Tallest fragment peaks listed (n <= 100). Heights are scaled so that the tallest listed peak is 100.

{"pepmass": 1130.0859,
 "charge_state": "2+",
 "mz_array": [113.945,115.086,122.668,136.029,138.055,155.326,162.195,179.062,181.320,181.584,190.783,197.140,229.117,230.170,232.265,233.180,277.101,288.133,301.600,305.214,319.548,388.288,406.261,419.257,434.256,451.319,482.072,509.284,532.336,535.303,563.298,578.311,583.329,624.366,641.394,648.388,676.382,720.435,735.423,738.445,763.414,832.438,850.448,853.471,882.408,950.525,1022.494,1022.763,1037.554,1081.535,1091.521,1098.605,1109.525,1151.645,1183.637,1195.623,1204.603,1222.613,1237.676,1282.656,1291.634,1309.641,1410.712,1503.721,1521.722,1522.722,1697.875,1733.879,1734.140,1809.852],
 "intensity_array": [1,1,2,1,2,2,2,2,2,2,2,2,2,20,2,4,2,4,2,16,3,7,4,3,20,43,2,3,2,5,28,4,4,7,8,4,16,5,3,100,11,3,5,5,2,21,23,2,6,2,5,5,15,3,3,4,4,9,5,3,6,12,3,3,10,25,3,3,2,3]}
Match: (tmtpro)-EELSSGDSLSPDPW(kyn)K(tmtpro) 90%
Formula: C86[13C]14H157N19[15N]4O35
Error: +0.4 ppm
Bond coverage: 13 of 14
Precursor neutral mass: 2258.157 Da
Stretches of unproven order: G6-D7
Fragment assignments: y1+ 451.32, y2+ 641.39, y3+ 738.45, y4+ 853.47, y5+ 950.53, y6+ 1037.55, y8+ 1237.68, b1+ 434.26, b2+ 563.30, b3+ 676.38, b4+ 763.41, b5+ 850.45, b7+ 1022.49, b8+ 1109.53, b9+ 1222.61, b10+ 1309.64, b12+ 1521.72, y2-NH3+ 624.37, y3-H2O+ 720.44, b5-H2O+ 832.44, b8-H2O+ 1091.52, b9-H2O+ 1204.60, b10-H2O+ 1291.63, b12-H2O+ 1503.72, a1+ 406.26, a2+ 535.30, a3+ 648.39, a4+ 735.42, a8+ 1081.54, PW(kyn) internal 288.13, cleaved tag 305.21

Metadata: Derived from Mus musculus. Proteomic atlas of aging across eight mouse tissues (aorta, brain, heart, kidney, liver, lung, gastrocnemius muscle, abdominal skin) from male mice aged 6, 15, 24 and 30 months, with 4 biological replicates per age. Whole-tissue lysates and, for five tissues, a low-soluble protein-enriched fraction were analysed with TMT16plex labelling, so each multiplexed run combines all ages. Proteolysis was carried out with trypsin. What were the spectra measured on? Orbitrap Fusion Lumos.